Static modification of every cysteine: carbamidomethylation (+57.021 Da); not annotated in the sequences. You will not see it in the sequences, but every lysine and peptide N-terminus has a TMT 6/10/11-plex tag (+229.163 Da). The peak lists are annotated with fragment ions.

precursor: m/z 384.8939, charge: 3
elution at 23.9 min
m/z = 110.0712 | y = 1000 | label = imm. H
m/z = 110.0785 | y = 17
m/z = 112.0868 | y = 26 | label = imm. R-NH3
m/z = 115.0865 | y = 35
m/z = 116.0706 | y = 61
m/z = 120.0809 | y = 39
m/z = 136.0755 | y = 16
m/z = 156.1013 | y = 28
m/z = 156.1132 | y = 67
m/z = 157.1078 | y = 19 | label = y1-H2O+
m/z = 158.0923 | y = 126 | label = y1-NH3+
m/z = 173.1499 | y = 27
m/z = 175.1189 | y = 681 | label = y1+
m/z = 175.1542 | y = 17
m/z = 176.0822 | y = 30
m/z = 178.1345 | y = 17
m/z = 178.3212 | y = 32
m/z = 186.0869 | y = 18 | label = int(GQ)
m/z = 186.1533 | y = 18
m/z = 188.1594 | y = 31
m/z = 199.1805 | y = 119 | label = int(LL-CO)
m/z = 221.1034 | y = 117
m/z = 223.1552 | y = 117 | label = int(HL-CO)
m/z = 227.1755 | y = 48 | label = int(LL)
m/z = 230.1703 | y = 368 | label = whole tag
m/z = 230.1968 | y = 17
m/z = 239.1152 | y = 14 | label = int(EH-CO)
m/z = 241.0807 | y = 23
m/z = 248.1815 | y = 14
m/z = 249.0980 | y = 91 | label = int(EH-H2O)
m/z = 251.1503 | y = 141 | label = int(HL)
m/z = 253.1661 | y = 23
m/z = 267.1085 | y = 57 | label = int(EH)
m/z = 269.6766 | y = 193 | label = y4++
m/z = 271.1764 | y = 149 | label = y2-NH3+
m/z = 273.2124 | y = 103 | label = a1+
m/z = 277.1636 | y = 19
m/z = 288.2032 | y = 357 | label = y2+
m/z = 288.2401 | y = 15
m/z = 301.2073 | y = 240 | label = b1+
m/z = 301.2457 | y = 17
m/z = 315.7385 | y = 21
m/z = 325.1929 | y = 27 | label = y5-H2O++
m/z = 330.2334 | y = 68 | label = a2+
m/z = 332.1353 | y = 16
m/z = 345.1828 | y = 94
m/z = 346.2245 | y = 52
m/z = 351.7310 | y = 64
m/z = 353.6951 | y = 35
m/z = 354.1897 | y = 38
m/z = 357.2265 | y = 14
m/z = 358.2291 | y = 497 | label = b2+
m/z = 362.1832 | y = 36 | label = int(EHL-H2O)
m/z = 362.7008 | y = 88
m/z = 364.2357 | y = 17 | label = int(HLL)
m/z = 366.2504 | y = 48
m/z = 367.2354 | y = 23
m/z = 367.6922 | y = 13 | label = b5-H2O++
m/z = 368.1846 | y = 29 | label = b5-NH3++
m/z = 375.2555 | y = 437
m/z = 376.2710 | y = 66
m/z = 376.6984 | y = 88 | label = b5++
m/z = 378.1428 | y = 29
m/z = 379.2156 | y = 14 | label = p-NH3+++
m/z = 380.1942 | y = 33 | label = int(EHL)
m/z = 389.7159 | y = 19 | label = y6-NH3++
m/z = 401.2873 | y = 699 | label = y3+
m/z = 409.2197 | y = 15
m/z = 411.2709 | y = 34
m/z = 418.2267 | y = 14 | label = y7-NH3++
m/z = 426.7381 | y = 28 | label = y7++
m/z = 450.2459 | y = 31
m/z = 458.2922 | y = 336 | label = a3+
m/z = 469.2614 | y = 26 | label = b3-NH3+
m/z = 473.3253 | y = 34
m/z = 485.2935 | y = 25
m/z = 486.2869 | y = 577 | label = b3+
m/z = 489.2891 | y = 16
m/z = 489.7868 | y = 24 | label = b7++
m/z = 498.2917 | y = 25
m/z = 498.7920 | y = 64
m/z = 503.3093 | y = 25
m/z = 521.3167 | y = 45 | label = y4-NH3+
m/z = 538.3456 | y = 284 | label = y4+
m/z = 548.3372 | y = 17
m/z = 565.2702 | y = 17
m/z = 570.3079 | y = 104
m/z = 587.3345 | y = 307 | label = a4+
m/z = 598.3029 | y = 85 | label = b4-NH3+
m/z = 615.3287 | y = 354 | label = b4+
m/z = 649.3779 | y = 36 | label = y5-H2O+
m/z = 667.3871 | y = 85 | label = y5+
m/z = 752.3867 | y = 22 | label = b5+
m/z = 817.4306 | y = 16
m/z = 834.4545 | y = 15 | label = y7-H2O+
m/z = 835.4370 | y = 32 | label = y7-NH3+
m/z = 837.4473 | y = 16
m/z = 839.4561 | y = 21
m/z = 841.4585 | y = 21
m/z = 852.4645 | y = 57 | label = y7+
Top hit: AGQEHLLR (prob. 0.99)
PTMs: only the fixed ones
Elemental formula: C47[13C]4H86N15[15N]O14
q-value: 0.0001
Measured neutral mass: 1151.660 Da
Stretches of unproven order: none

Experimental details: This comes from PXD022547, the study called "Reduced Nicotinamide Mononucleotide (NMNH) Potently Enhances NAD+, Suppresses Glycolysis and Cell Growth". This sample is of Homo sapiens origin. The sample: material: cultured cells. Digestion was done with trypsin. Fragment spectra were generated by HCD and measured on Orbitrap Fusion Lumos.